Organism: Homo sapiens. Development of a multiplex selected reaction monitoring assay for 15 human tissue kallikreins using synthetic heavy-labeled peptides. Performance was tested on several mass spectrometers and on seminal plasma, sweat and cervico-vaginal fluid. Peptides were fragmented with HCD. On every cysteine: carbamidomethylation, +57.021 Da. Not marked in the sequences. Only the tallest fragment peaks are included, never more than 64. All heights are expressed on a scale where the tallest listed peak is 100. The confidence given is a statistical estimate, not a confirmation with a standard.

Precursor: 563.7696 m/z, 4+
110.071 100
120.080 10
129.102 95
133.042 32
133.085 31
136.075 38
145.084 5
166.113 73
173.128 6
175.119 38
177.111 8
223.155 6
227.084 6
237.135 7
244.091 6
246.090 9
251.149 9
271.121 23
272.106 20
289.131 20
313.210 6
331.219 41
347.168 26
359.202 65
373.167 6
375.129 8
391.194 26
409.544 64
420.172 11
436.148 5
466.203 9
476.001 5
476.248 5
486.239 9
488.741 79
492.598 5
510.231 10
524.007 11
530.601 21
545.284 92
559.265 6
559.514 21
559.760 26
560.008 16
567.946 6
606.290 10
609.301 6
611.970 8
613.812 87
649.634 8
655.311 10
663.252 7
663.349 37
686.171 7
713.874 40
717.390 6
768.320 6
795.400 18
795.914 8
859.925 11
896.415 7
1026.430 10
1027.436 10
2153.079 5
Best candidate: CKMNEYTVHLGSDTLGDRR
Confidence in the match: confident, 98%
Mods: only the fixed ones
Calculated monoisotopic mass: 2251.0474 Da
Explained intensity: 77%
Cleavages seen: 12 of 18
Order taken from the database: C1-K2, G11-D13, T14-D17
Peak identities:
imm H 110.071
y10(2+) 545.284
y11(2+) 613.812
y9(2+) 488.741
y2(2+) 166.113
y6(2+) 359.202
y11(3+) 409.544
y2 331.219
y13(2+) 713.874
y1 175.119
imm Y 136.075
y12(2+) 663.349
a1 133.042
prec-17(4+) isotope 559.760
b2-18 271.121
y14(3+) 530.601
prec-17(4+) 559.514
b2 289.131
b2-17 272.106
y14(2+) 795.400
prec-17(4+) 2nd isotope 560.008
y15(2+) 859.925
b3 420.172
b8 isotope 1027.436
y17(3+) 655.311
b8 1026.430
y4-17 486.239
internal HL 251.149
internal MN 246.090
internal MNE 375.129
internal VH 237.135
b5 663.252
y6 717.390
internal NE 244.091
internal HL-28 223.155
internal LGSD 373.167
b13(2+) 768.320
prec-18(4+) 559.265
y2-18 313.210
y13(3+) 476.248